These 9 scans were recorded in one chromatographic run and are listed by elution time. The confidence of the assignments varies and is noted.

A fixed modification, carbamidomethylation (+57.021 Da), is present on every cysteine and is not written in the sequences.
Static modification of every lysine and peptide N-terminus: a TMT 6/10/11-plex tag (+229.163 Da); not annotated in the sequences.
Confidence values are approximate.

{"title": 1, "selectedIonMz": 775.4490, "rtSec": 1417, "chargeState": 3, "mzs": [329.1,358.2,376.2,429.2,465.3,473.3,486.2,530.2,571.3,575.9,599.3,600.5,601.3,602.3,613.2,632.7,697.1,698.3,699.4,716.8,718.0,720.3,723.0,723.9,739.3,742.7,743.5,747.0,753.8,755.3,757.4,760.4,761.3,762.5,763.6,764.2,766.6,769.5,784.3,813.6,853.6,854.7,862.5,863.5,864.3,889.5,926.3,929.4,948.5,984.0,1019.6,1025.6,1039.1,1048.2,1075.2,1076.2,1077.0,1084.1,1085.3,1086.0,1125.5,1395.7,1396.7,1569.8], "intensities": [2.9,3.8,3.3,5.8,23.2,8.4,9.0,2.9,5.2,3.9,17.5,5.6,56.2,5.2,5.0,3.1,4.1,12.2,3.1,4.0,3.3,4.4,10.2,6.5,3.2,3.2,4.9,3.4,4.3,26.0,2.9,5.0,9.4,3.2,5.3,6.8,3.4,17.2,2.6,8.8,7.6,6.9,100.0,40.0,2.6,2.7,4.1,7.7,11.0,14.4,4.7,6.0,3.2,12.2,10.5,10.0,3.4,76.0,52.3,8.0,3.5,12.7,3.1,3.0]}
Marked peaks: 376.2 [y1 +K]; 473.3 [y2 +P]; 530.2 [y3 +G]; 601.3 [y4 +A]; 929.4 [y7 +RGD]; 465.3 [y7^2]; 948.5 [y15^2]; 984.0 [y16^2 +A]; 1019.6 [y17^2 +A]; 429.2 [b3 +GAA]; 486.2 [b4 +G]; 599.3 [b5 +L]; 1395.7 [b11]; 862.5 [b14^2 +RGD]; 755.3 [y6-18]; 698.3 [b11^2 or y5-18]; 600.5 [b5+i]; 602.3 [y4+i]; 1396.7 [b11+i]
Best candidate: GAAGLP[Oxidation]GPKGDRGDAGPK (0.70); or anything else (0.30)
Measured neutral mass: 2323.325 Da

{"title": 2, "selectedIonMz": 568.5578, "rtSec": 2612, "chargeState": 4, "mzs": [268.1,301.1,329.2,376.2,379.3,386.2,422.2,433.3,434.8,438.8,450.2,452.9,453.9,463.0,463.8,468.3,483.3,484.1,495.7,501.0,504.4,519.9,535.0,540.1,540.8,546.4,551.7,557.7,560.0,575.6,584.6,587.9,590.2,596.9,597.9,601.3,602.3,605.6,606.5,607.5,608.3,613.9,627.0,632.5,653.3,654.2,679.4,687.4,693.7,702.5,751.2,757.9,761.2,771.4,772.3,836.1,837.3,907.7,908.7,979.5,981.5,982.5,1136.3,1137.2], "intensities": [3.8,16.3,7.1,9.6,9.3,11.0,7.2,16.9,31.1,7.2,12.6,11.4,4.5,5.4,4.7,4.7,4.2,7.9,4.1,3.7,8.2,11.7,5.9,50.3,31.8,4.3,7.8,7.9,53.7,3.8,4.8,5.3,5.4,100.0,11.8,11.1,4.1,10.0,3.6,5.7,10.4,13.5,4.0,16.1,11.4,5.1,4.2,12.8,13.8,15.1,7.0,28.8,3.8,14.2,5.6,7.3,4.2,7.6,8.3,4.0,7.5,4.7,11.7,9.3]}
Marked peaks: 376.2 [y1 +K]; 433.3 [y2 +G]; 504.4 [y3 +A]; 601.3 [y4 +P]; 771.4 [y6 +P[Oxidation]G]; 434.8 [y7^2 +P]; 519.9 [y9^2 +P[Oxidation]G]; 596.9 [y11^2 +GP]; 632.5 [y12^2 +A]; 329.2 [b1 +V]; 386.2 [b2 +G]; 483.3 [b3 +P]; 653.3 [b5 +P[Oxidation]G]; 540.1 [b10^2]; 702.5 [b14^2]; 608.3 [b12-18^2]; 301.1 [y4^2 or a1]; 560.0 [b11-18^2 or y10-17^2]; 602.3 [y4+i]; 654.2 [b5+i]; 772.3 [y6+i]
Best candidate: VGPP[Oxidation]GPSGNAGPP[Oxidation]GPP[Oxidation]GPAGK (0.70); or anything else (0.30)
Measured neutral mass: 2270.202 Da

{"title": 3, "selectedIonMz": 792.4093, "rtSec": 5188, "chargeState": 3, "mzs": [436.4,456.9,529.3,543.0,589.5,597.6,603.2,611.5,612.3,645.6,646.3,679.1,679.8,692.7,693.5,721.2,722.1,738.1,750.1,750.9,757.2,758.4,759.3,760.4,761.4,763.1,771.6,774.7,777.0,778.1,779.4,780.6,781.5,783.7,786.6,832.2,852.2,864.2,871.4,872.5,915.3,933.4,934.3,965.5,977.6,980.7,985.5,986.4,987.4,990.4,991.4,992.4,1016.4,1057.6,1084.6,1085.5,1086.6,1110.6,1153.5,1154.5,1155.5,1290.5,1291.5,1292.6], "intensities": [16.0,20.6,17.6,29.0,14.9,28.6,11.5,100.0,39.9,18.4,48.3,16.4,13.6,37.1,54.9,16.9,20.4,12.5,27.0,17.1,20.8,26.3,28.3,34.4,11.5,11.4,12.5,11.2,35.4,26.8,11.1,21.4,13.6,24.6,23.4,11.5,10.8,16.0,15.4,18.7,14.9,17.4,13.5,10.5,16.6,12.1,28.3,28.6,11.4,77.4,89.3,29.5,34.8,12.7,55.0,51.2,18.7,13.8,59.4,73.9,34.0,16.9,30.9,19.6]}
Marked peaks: 933.4 [y8]; 990.4 [y9 +G]; 1153.5 [y10 +Y]; 1290.5 [y11 +H]; 529.3 [b3 +DAL]; 758.4 [b5 +TQ]; 871.4 [b6 +I]; 985.5 [b7 +N]; 1084.6 [b8 +V]; 611.5 [b9^2 +H]; 692.7 [b10^2 +Y]; 721.2 [b11^2 +G]; 750.1 [b12^2 +G]; 759.3 [y6-18]
Best candidate: DALTQINVHYGGVQNLCSR at M+1 (0.40); or DALTQINVHYGGVQ[Deamidated]NLCSR (0.15); or DALTQINVHYGGVQN[Deamidated]LCSR (0.15); or DALTQIN[Deamidated]VHYGGVQNLCSR (0.05); or anything else (0.25)
Source protein: Plasma membrane calcium-transporting ATPase 4 (ATP2B4, P23634)
Measured neutral mass: 2374.206 Da (M+1 peak)

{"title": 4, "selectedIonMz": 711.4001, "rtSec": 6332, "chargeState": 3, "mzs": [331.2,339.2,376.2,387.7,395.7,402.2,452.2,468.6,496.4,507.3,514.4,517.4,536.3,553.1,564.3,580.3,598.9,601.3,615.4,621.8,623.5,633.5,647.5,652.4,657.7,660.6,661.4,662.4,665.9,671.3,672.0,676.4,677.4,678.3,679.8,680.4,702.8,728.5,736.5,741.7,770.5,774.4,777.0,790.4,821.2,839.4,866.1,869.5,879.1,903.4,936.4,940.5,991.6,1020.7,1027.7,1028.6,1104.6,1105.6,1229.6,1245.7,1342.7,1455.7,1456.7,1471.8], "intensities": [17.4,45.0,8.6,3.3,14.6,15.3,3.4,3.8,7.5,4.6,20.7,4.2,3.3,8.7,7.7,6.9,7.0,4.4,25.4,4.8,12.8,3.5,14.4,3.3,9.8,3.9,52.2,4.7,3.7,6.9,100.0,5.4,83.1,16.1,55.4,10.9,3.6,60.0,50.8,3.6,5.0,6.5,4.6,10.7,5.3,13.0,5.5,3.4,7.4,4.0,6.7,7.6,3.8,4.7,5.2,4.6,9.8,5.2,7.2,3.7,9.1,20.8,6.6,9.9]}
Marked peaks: 376.2 [y1 +K]; 507.3 [y2 +M]; 564.3 [y3 +G]; 677.4 [y4 +P[Oxidation]]; 339.2 [y4^2]; 790.4 [y5 +L]; 395.7 [y5^2]; 903.4 [y6 +I]; 452.2 [y6^2]; 598.9 [y9^2 +PPV]; 647.5 [y10^2 +P]; 866.1 [y15^2]; 402.2 [b2 +GD]; 839.4 [b7]; 936.4 [b8 +P]; 517.4 [b9^2 +P]; 1229.6 [b11 +PV]; 615.4 [b11^2]; 1342.7 [b12 +I]; 672.0 [b12^2]; 1455.7 [b13 +L]; 728.5 [b13^2]; 879.1 [b16^2 +P[Oxidation]GM]; 678.3 [y4+i]; 1456.7 [b13+i]
Best candidate: GDP[Oxidation]GPP[Oxidation]GPPPVILP[Oxidation]GMK (0.60); or anything else (0.40)
Measured neutral mass: 2131.178 Da

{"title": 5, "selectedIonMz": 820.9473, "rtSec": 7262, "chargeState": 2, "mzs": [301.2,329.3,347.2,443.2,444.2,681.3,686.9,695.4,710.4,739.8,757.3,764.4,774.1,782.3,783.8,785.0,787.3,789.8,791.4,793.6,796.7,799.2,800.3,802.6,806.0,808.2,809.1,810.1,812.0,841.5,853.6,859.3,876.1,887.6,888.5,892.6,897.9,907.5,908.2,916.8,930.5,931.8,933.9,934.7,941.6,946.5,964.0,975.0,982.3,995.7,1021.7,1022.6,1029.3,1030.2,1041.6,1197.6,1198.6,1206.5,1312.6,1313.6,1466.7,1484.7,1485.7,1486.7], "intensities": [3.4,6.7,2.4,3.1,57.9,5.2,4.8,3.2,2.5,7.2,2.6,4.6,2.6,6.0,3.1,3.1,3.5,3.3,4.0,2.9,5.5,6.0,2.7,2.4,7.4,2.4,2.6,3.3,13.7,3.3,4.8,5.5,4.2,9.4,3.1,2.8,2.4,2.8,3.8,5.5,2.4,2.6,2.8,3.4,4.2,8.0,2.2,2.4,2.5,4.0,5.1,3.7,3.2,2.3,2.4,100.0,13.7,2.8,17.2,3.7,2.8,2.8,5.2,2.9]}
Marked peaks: 695.4 [y5]; 782.3 [y6 +S]; 1198.6 [y10]; 1312.6 [y11 +N]; 329.3 [b1 +V]; 443.2 [b2 +N]; 859.3 [b6]; 946.5 [b7 +S]; 1206.5 [b9 +PY]; 1466.7 [b11 +LF]; 764.4 [y6-18]; 841.5 [b6-18]; 301.2 [a1]; 812.0 [p-18^2]; 1313.6 [y11+i]
Best candidate: VNSQ[Deamidated]SLSPYLFR (0.55); or VN[Deamidated]SQSLSPYLFR (0.40)
Same sequence; the site is what is uncertain.
Source protein: Secreted phosphoprotein 24 (SPP2, Q13103)
Measured neutral mass: 1639.880 Da

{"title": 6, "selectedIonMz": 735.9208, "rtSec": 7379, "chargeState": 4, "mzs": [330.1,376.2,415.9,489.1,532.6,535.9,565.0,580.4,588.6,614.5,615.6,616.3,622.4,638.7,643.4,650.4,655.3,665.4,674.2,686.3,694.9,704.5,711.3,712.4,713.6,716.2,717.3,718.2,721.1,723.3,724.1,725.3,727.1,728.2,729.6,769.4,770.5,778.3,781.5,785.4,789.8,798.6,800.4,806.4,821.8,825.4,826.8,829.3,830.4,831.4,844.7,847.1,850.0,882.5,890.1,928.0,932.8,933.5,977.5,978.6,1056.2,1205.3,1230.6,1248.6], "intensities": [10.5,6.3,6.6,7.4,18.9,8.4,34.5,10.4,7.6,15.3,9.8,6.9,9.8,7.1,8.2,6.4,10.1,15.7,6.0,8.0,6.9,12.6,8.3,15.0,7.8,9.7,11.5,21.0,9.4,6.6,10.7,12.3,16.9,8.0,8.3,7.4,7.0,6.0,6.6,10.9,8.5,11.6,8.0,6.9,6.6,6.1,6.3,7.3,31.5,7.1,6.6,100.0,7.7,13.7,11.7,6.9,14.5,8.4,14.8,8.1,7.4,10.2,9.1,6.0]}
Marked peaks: 376.2 [y1 +K]; 665.4 [y11^2]; 798.6 [y13^2 +HE]; 847.1 [y14^2 +P]; 565.0 [y14^3]; 882.5 [y15^2 +A]; 932.8 [y16^2 +T]; 622.4 [y16^3]; 1056.2 [y18^2 +FV]; 704.5 [y18^3]; 616.3 [b4]; 717.3 [b5 +T]; 830.4 [b6 +I]; 977.5 [b7 +F]; 1248.6 [b10 +VTA]; 806.4 [b13^2 +PHE]; 928.0 [b16^2 +ATA]; 1205.3 [b22^2]; 785.4 [y5-18]; 721.1 [y12-18^2]; 1230.6 [b10-18]; 831.4 [b6+i]; 978.6 [b7+i]
Best candidate: ISGETIFVTAPHEATAGIIGVN[Deamidated]RK (0.90)
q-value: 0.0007
Source protein: Clathrin heavy chain 1 (CLTC, Q00610)
Measured neutral mass: 2939.654 Da
Order taken from the database: I1-E4, H12-E13, A14-A16, G17-N22

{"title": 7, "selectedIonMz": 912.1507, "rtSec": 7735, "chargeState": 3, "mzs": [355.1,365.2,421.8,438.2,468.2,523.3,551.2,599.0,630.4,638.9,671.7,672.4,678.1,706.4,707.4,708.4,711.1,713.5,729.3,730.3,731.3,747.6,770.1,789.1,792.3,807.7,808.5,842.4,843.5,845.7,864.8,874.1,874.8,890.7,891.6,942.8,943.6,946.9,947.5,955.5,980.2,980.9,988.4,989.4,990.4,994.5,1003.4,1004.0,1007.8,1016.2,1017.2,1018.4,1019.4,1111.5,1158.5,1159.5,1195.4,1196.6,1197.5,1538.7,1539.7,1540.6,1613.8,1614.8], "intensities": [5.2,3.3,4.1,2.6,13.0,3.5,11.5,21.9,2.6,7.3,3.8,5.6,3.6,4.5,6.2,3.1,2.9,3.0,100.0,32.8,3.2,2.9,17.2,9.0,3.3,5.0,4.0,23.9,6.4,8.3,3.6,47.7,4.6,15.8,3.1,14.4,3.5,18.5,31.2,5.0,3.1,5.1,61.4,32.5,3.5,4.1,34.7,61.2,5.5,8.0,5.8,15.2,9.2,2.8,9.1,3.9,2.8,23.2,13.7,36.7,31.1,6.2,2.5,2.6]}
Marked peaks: 729.3 [y7]; 365.2 [y7^2]; 842.4 [y8 +I]; 955.5 [y9 +I]; 1196.6 [y12 +P[Oxidation]GA]; 599.0 [y12^2]; 789.1 [y16^2]; 874.1 [y18^2 +P[Oxidation]G]; 947.5 [y19^2 +F]; 988.4 [b8]; 551.2 [b9^2 +P[Oxidation]]; 1158.5 [b10 +G]; 713.5 [b13^2 +PP[Oxidation]G]; 1538.7 [b14 +L]; 770.1 [b14^2]; 890.7 [b17^2 +P[Oxidation]GA]; 946.9 [b18^2 +I]; 1004.0 [b19^2 +I]; 468.2 [b3-17]; 994.5 [b19-18^2]; 730.3 [y7+i]; 843.5 [y8+i]; 989.4 [b8+i]; 1159.5 [b10+i]; 1197.5 [y12+i]; 1539.7 [b14+i]
Best candidate: GPTGIEGFP[Oxidation]GPP[Oxidation]GLP[Oxidation]GAIIPGQTGNR (0.35); or anything else (0.65)
Measured neutral mass: 2733.430 Da

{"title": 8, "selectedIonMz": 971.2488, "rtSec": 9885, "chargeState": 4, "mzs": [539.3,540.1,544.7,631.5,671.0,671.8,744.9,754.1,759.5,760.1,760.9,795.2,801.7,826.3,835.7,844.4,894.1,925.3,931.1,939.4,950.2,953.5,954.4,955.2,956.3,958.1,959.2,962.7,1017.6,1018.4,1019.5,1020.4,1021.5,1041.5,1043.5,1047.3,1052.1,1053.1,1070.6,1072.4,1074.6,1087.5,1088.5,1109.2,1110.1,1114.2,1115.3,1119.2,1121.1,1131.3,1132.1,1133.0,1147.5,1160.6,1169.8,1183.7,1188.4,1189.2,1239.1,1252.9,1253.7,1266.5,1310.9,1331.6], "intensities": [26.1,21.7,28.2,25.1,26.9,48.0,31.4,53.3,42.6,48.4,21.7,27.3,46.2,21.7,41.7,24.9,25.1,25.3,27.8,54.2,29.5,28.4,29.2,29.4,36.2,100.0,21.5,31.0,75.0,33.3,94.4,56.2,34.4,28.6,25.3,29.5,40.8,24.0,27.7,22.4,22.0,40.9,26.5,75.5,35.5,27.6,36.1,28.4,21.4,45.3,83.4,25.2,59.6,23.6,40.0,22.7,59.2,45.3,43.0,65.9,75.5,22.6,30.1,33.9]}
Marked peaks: 539.3 [y2 +YK]; 631.5 [y8^2]; 795.2 [y12^2]; 844.4 [y13^2 +V]; 894.1 [y14^2 +V]; 1017.6 [y16^2 +SC]; 1188.4 [y19^2 +LDL]; 1239.1 [y20^2 +T]; 1331.6 [y22^2 +GQ]; 931.1 [y23^3 +E]; 1147.5 [b20^2]; 1310.9 [b24^2]; 826.3 [y4 or y20^3]
Best candidate: IESSSSTVAEGQTLDLSCVVAGQAHAQVTWYK at M+1 (0.35); or IESSSSTVAEGQ[Deamidated]TLDLSCVVAGQAHAQVTWYK (0.25); or anything else (0.40)
Measured neutral mass: 3880.966 Da (M+1 peak)

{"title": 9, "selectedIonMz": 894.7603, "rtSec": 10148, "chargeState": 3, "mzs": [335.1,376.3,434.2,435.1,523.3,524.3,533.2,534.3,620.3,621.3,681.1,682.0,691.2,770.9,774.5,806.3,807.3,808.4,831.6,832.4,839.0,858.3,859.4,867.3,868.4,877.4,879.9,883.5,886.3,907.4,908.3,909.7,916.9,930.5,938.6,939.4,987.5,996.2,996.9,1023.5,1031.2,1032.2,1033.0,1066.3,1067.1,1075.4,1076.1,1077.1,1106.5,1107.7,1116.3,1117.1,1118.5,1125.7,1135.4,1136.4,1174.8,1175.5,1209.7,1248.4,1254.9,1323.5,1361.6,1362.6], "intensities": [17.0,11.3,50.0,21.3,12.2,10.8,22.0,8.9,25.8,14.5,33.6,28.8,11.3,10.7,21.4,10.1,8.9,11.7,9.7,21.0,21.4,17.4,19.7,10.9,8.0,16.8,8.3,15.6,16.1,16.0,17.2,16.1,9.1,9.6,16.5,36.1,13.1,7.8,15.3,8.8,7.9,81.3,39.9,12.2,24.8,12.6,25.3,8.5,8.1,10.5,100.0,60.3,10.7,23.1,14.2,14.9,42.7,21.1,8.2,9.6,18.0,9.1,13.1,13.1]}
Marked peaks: 335.1 [y2 +CR]; 434.2 [y3 +V]; 533.2 [y4 +V]; 620.3 [y5 +S]; 691.2 [y6 +A]; 806.3 [y7 +D]; 907.4 [y8 +T]; 1135.4 [y10 +DL]; 858.3 [b6]; 1248.4 [b9 +CDN[Deamidated]]; 1361.6 [b10 +L]; 681.1 [b10^2]; 774.5 [b11^2 +W]; 939.4 [b14^2 +DLT]; 996.9 [b15^2 +D]; 1032.2 [b16^2 +A]; 1075.4 [b17^2 +S]; 1174.8 [b19^2 +VV]; 1118.5 [y10-17]; 987.5 [b15-18^2]; 1116.3 [b18-18^2]; 534.3 [y4+i]; 1362.6 [b10+i]
Best candidate: GQWGTVCDN[Deamidated]LWDLTDASVVCR (0.60); or GQ[Deamidated]WGTVCDNLWDLTDASVVCR (0.20); or GQWGTVCDNLWDLTDASVVCR at M+1 (0.05); or anything else (0.15)
Source protein: Galectin-3-binding protein (LGALS3BP, Q08380)
Measured neutral mass: 2681.259 Da

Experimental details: This sample is of Homo sapiens origin. Cleavage enzyme: trypsin. Acquired on Orbitrap Fusion with CID. Expect fragment mass errors of up to 0.5 m/z.